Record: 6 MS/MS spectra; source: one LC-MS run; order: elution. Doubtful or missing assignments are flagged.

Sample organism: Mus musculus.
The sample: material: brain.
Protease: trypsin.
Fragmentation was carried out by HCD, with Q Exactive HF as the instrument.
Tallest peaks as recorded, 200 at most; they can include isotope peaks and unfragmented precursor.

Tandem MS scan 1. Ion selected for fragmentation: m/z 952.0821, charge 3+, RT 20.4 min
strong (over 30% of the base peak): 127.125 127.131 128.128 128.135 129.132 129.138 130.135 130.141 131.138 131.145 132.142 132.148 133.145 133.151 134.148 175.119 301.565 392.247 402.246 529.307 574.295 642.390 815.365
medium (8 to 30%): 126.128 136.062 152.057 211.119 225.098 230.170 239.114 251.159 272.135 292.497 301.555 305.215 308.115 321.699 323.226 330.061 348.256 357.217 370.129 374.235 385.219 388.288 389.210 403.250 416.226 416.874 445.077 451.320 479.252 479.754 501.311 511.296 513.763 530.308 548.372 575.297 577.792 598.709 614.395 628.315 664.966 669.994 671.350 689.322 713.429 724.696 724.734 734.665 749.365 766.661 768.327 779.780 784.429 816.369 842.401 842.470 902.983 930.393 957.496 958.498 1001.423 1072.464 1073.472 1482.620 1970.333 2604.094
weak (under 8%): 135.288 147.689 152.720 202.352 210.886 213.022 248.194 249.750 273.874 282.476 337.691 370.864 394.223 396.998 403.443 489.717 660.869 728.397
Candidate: (+304.21)-SHLAEDSQTHSADAADGS(+79.97)DGDLNR via the M+1 peak
Estimated probability: 0.99
Peak annotations: y3 = 402.246, y5 = 574.295, tag reporter = 131.138, y8-H3PO4 = 815.365, tag reporter = 131.145, tag reporter = 133.145, tag reporter = 128.128, tag reporter = 129.132, tag reporter = 129.138, tag reporter = 127.125, tag reporter = 132.142, tag reporter = 128.135, tag reporter = 130.135, tag reporter = 130.141, tag reporter = 132.148, tag reporter = 134.148, y1 = 175.119, b3 = 642.390, tag reporter = 133.151, b2 = 529.307, tag reporter = 127.131, b1 = 392.247, b6 = 957.496, whole tag = 305.215, y8-H3PO4 13C = 816.369, b6²⁺ = 479.252, y11-H3PO4 = 1072.464, tag reporter = 126.128, b3²⁺ = 321.699, y11-H3PO4 13C = 1073.472, b4 = 713.429, b13²⁺ = 842.401, b5 = 842.470, a3 = 614.395, a2 = 501.311, b2 13C = 530.308, y5 13C = 575.297, b11²⁺ = 749.365, y3 13C = 403.250, y2-NH3 = 272.135, b2-H2O = 511.296, b8-H2O²⁺ = 577.792, b9-H2O²⁺ = 628.315, y9-H3PO4 = 930.393, b6²⁺ 13C = 479.754, internal HS = 225.098, y3-NH3 = 385.219, y6 = 689.322, y15-H3PO4 = 1482.620, y10-H3PO4 = 1001.423, internal TH = 239.114, internal TH-CO = 211.119, b7-H2O²⁺ = 513.763, b6 13C = 958.498, b4²⁺ = 357.217

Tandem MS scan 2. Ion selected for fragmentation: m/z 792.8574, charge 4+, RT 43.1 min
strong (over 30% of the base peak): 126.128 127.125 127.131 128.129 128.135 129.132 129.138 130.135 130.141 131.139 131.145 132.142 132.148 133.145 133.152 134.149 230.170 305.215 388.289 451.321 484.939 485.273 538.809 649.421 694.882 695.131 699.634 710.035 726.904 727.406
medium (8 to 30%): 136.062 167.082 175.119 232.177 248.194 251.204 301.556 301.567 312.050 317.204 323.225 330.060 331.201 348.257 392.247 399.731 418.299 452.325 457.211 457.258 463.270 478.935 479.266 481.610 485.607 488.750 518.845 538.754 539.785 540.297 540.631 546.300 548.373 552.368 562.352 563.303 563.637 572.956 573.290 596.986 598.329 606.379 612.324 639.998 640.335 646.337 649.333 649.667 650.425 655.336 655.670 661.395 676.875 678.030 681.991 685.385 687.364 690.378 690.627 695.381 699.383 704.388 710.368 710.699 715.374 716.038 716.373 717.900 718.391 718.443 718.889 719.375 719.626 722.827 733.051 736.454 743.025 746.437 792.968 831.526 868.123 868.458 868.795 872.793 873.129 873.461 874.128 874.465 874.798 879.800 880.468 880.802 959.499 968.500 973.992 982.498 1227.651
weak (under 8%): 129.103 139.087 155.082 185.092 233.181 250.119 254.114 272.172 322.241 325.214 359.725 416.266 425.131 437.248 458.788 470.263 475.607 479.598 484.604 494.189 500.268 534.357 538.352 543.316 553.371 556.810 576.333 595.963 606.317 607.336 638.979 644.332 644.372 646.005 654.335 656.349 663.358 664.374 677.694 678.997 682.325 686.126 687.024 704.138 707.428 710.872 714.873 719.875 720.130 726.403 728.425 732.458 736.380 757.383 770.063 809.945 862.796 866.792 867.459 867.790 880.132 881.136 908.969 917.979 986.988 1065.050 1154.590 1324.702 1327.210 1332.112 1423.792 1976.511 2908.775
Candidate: (+304.21)-RAEHGSGLTRT(+79.97)PS(+79.97)S(+79.97)EEIS(+79.97)PTK(+304.21)
Estimated probability: 0.85
Other possibilities: (+304.21)-RAEHGSGLT(+79.97)RTPS(+79.97)S(+79.97)EEIS(+79.97)PTK(+304.21) 0.05
Too few site-determining ions to place the modification firmly.
Peak annotations, assuming the first: tag reporter = 128.135, tag reporter = 130.141, y1 = 451.321, tag reporter = 131.145, tag reporter = 129.138, b11-H3PO4²⁺ = 726.904, tag reporter = 131.139, tag reporter = 132.142, tag reporter = 127.131, tag reporter = 129.132, tag reporter = 130.135, tag reporter = 127.125, tag reporter = 132.148, y3 = 649.421, tag reporter = 133.145, tag reporter = 128.129, tag reporter = 133.152, tag reporter = 126.128, tag reporter = 134.149, whole tag = 305.215, b11-H3PO4²⁺ 13C = 727.406, y4-H3PO4 = 718.443, b3²⁺ = 331.201, y2 = 552.368, y1 13C = 452.325, y5-H3PO4 = 831.526, y3 13C = 650.425, b10²⁺ = 685.385, b9-H2O²⁺ = 598.329, b10³⁺ = 457.258, b4²⁺ = 399.731, b7-NH3 = 982.498, b3 = 661.395, b10-NH3²⁺ = 676.875, b7²⁺ = 500.268, y3²⁺ = 325.214, b8²⁺ = 556.810, y4-H3PO4²⁺ = 359.725, y2-H2O = 534.357, y5-H3PO4²⁺ = 416.266, b3-NH3 = 644.372, b9²⁺ = 607.336, y2 13C = 553.371

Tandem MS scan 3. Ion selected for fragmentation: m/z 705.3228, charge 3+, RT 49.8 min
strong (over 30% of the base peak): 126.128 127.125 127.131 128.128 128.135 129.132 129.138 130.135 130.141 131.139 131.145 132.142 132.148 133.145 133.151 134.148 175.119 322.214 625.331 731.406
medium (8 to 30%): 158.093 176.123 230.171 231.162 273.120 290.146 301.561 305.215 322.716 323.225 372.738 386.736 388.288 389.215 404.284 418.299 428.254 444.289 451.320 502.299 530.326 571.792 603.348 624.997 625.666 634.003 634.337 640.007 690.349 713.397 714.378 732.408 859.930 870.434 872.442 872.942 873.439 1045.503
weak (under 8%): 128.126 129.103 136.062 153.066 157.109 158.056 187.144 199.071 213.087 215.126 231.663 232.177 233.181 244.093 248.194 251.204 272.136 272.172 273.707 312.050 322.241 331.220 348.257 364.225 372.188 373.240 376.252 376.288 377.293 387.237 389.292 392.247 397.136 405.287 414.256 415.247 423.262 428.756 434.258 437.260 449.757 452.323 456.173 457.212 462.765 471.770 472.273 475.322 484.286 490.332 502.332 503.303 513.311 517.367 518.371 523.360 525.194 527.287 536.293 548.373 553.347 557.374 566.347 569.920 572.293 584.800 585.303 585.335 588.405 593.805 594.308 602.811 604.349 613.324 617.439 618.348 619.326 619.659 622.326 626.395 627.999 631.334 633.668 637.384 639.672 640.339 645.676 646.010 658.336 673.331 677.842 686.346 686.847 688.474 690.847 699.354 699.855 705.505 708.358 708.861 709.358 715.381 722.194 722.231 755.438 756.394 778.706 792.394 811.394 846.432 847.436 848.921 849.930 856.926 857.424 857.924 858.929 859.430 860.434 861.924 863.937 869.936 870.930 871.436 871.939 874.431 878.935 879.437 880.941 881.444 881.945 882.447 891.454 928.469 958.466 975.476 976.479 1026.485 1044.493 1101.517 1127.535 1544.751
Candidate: (+304.21)-RIS(+79.97)ETS(+79.97)EDQTLVDR via the M+1 peak
Estimated probability: 0.95
Peak annotations: y1 = 175.119, tag reporter = 127.131, tag reporter = 128.135, tag reporter = 130.141, tag reporter = 131.145, tag reporter = 129.138, tag reporter = 127.125, tag reporter = 128.128, tag reporter = 133.145, tag reporter = 129.132, tag reporter = 133.151, tag reporter = 132.142, tag reporter = 130.135, tag reporter = 131.139, tag reporter = 126.128, tag reporter = 132.148, tag reporter = 134.148, y6 = 731.406, b3-H3PO4²⁺ = 322.214, b1²⁺ = 231.162, whole tag = 305.215, b4-H3PO4²⁺ = 386.736, y6 13C = 732.408, y5 = 603.348, y4 = 502.299, y6-NH3 = 714.378, y1-NH3 = 158.093, b3-H3PO4²⁺ 13C = 322.716, b4 = 870.434, y2-NH3 = 273.120, y2 = 290.146, y3 = 389.215, a3 = 713.397, y9-H3PO4 13C = 1045.503, y1 13C = 176.123, y7 = 846.432, y9-H3PO4 = 1044.493, y7 13C = 847.436, y3-NH3 = 372.188, y6-NH3 13C = 715.381, y5 13C = 604.349, b4-H3PO4²⁺ 13C = 387.237, b5-H3PO4²⁺ = 437.260, b4 13C = 871.436, b2-NH3 = 557.374, y8 = 975.476, y2-H2O = 272.136, b1²⁺ 13C = 231.663, y8 13C = 976.479, y1-H2O = 157.109, y4 13C = 503.303, y5-H2O = 585.335, tag reporter = 128.126, y4-H2O = 484.286

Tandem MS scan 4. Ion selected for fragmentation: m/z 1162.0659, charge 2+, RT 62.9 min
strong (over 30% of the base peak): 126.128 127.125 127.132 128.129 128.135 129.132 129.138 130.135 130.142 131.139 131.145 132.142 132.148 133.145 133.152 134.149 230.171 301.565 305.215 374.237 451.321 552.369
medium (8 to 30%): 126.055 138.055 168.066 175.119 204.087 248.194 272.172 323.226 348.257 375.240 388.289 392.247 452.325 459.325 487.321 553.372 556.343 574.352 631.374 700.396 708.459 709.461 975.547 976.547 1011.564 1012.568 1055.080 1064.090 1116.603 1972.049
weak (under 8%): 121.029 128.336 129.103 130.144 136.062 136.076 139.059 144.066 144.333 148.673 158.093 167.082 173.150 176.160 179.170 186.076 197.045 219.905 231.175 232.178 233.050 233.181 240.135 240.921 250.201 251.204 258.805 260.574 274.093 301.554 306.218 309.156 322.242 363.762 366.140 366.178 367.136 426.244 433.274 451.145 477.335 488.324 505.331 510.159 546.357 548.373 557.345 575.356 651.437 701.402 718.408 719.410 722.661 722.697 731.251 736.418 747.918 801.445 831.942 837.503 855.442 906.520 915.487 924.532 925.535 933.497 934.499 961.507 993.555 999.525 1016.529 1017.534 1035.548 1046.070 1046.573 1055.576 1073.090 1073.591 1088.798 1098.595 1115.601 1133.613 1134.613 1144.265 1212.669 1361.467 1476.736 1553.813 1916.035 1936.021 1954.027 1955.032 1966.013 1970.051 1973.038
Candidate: (+304.21)-SLSGST(+79.97)NT(+79.97)VSSEGVTK(+304.21) via the M+1 peak
Estimated probability: 0.30
Other possibilities: (+304.21)-SLS(+79.97)GSTNT(+79.97)VSSEGVTK(+304.21) via the M+1 peak 0.30; (+304.21)-SLSGST(+79.97)NTVS(+79.97)SEGVTK(+304.21) via the M+1 peak 0.10; (+304.21)-SLS(+79.97)GSTNTVS(+79.97)SEGVTK(+304.21) via the M+1 peak 0.05
Too few site-determining ions to place the modification firmly.
Peak annotations, assuming the first: tag reporter = 128.135, tag reporter = 127.132, tag reporter = 130.142, tag reporter = 127.125, y1 = 451.321, tag reporter = 131.145, tag reporter = 131.139, tag reporter = 129.138, tag reporter = 130.135, tag reporter = 126.128, tag reporter = 133.152, tag reporter = 132.142, tag reporter = 133.145, tag reporter = 132.148, y2 = 552.369, tag reporter = 128.129, tag reporter = 129.132, whole tag = 305.215, tag reporter = 134.149, y4 = 708.459, b2-H2O = 487.321, y1 13C = 452.325, b3-H2O = 574.352, y2 13C = 553.372, b4-H2O = 631.374, y4 13C = 709.461, y7 = 1011.564, b1 = 392.247, y7 13C = 1012.568, y3 = 651.437, y7-H2O = 993.555, y5 = 837.503, y6 13C = 925.535, b7-H3PO4 = 933.497, b5-H2O = 718.408, y6-H2O = 906.520, b3-H2O 13C = 575.356, b7-H3PO4 13C = 934.499, b2-H2O 13C = 488.324, b5 = 736.418, y6 = 924.532, b2 = 505.331, whole tag 13C = 306.218, a2 = 477.335, b5-H2O 13C = 719.410, tag reporter = 130.144

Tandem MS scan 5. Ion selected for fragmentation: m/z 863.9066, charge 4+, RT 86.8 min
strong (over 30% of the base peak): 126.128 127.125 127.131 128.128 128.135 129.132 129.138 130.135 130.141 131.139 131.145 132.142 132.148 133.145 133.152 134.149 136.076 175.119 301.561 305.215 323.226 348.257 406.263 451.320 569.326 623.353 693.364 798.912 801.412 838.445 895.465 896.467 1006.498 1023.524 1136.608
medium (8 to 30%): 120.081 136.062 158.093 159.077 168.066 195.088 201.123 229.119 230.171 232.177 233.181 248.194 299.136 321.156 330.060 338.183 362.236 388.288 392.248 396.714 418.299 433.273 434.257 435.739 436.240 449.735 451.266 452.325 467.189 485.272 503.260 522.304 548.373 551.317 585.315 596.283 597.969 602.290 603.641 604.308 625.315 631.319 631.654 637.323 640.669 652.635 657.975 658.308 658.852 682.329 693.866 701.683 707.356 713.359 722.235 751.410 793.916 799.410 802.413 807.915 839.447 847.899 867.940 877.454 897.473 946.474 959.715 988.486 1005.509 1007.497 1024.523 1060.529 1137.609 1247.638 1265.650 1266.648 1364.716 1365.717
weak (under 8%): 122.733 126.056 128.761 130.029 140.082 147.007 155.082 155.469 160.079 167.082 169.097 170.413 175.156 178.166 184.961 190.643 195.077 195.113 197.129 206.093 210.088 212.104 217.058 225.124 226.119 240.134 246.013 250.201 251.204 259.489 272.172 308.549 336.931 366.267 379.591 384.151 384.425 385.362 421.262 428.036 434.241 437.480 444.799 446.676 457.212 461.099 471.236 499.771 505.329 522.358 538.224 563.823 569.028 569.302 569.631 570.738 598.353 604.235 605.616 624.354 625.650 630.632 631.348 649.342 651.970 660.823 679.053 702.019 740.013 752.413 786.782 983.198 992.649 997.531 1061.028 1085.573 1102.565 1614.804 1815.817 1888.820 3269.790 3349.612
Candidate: (+304.21)-TYYS(+79.97)PVYRS(+79.97)PNHGTVELQGSQTALYR via the M+1 peak
Estimated probability: 0.85
Other possibilities: (+304.21)-TYYS(+79.97)PVYRSPNHGT(+79.97)VELQGSQTALYR via the M+1 peak 0.10
Too few site-determining ions to place the modification firmly.
Peak annotations, assuming the first: y8 = 895.465, tag reporter = 128.135, tag reporter = 131.145, tag reporter = 128.128, tag reporter = 129.138, tag reporter = 130.141, tag reporter = 127.131, tag reporter = 131.139, tag reporter = 133.152, tag reporter = 127.125, tag reporter = 132.148, tag reporter = 132.142, tag reporter = 130.135, tag reporter = 133.145, y8 13C = 896.467, tag reporter = 126.128, tag reporter = 129.132, y9 = 1023.524, tag reporter = 134.149, b4-H3PO4 = 801.412, y1 = 175.119, b2 = 569.326, y9-NH3 = 1006.498, y5 = 623.353, b1 = 406.263, immonium Y = 136.076, y10 = 1136.608, y7 = 838.445, whole tag = 305.215, y4 = 522.304, y2-NH3 = 321.156, y11 = 1265.650, y9 13C = 1024.523, y11 13C = 1266.648, y7 13C = 839.447, y1-NH3 = 158.093, b4-H3PO4 13C = 802.413, b11-H3PO4²⁺ = 847.899, y9-H2O²⁺ = 503.260, y10 13C = 1137.609, internal HG = 195.088, y6 = 751.410, y2 = 338.183, b8-H3PO4²⁺ = 658.852, b2-H2O = 551.317, y3 = 451.266, y12 = 1364.716, y12 13C = 1365.717, y11-H2O = 1247.638, y8 13C2 = 897.473, y9-NH3 13C = 1007.497, internal GT = 159.077, y9-H2O = 1005.509, y8-H2O = 877.454, internal TV = 201.123, internal VE = 229.119, y3-NH3 = 434.241, b6-H3PO4 = 997.531, y6 13C = 752.413, internal PN = 212.104, y5 13C = 624.354, internal PV = 197.129

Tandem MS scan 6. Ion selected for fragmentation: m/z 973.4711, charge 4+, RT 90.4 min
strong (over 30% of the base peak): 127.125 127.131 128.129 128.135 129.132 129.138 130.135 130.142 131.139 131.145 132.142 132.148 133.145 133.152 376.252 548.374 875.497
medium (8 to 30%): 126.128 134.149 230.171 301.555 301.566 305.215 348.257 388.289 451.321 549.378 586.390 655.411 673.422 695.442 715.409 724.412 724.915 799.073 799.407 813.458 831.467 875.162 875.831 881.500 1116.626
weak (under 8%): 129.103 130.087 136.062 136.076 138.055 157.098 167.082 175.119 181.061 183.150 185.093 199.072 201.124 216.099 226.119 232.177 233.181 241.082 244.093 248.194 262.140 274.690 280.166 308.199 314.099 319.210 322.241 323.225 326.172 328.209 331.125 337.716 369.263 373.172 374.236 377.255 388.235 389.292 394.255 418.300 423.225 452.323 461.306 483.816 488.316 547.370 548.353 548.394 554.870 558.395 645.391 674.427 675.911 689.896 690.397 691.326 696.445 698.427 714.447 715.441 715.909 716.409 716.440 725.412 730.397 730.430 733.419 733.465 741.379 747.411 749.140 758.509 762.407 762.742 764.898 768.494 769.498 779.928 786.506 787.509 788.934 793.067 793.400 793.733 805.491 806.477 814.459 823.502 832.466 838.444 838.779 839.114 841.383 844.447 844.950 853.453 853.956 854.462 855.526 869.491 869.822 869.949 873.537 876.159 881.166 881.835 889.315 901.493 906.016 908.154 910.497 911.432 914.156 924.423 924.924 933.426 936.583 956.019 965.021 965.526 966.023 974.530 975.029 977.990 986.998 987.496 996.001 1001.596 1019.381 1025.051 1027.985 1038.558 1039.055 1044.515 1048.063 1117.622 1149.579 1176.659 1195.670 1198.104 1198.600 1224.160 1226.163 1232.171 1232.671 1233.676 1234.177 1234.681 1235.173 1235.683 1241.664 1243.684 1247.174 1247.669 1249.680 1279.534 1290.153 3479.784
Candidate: (+304.21)-APISLSQDPS(+79.97)PPLN(+0.98)GS(+79.97)TTSC(+57.02)GPDRRTPSPK(+304.21) via the M+1 peak
Estimated probability: 0.20
Other possibilities: (+304.21)-APISLSQDPS(+79.97)PPLNGSTTSC(+57.02)GPDRRTPS(+79.97)PK(+304.21) via the M+2 peak 0.15; (+304.21)-APISLSQDPSPPLNGSTTSC(+57.02)GPDRRT(+79.97)PS(+79.97)PK(+304.21) via the M+2 peak 0.10
Peak annotations, assuming the first: y2 = 548.374, tag reporter = 127.131, b1 = 376.252, tag reporter = 129.132, tag reporter = 132.142, tag reporter = 130.142, tag reporter = 133.145, tag reporter = 128.129, tag reporter = 130.135, tag reporter = 129.138, tag reporter = 127.125, tag reporter = 131.139, tag reporter = 132.148, tag reporter = 128.135, tag reporter = 133.152, tag reporter = 131.145, tag reporter = 134.149, tag reporter = 126.128, whole tag = 305.215, y1 = 451.321, b4 = 673.422, b3 = 586.390, y2 13C = 549.378, b4-H2O = 655.411, a1 = 348.257, b8 = 1116.626, a3 = 558.395, internal PPLN(+0.98) = 423.225, b5 = 786.506, internal SQD = 331.125, y4-H2O = 714.447, b5-H2O = 768.494, internal PLN(+0.98) = 326.172, b1 13C = 377.255, y2²⁺ = 274.690, b5 13C = 787.509, b6-H2O = 855.526, b9-H2O = 1195.670, y1 13C = 452.323, b6 = 873.537, b7 = 1001.596, b5-H2O 13C = 769.498, a5 = 758.509, b4 13C = 674.427, b8 13C = 1117.622, internal PPL = 308.199